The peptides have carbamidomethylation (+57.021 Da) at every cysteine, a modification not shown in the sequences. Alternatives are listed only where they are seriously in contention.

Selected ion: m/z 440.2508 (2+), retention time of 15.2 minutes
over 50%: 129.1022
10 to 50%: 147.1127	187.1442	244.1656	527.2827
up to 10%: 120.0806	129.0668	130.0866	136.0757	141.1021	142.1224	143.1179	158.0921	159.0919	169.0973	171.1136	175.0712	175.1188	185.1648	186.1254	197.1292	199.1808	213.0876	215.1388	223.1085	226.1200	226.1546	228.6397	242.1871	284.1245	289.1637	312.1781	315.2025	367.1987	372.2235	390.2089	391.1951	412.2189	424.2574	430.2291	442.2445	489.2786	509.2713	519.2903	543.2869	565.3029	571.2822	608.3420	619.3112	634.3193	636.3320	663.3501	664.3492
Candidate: [-17.0265]-QLKPDAPK
P(correct): 0.99
Mods: cyclisation to pyroglutamate on the N-terminus | Molecular formula: C40H66N10O12 | Theoretical neutral mass: 878.4862 Da | Mass error: +1.0 ppm | Share of listed intensity explained: 68%
Matched peaks:
  129.1022 y1-H2O
  130.0866 y1-NH3
  147.1127 y1
  197.1292 a2
  226.1546 y2-H2O
  244.1656 y2
  284.1245 int. PDA
  315.2025 y3
  367.1987 b7++
  412.2189 y4-H2O
  430.2291 y4
  509.2713 y5-H2O
  527.2827 y5
  565.3029 b5
  608.3420 a6
  619.3112 b6-NH3
  636.3320 b6

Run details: The protease used was trypsin. Data were collected with HCD fragmentation on Q Exactive HF.